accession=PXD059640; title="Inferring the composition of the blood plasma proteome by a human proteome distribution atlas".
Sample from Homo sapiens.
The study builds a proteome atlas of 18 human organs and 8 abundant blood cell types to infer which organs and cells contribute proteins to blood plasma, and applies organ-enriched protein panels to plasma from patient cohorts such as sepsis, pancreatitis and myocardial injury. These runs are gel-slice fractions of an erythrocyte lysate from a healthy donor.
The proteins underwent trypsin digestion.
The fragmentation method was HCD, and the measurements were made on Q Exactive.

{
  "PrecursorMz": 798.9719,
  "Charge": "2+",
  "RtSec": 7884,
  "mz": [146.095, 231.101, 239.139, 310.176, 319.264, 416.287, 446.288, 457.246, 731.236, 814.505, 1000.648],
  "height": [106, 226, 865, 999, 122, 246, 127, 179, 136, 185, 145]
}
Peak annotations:
239.139  b2
310.176  b3
416.287  y4
457.246  b4
814.505  y8
Rank 1: [+27.9949]-IPAFLNVVDIAGLVK [tentative]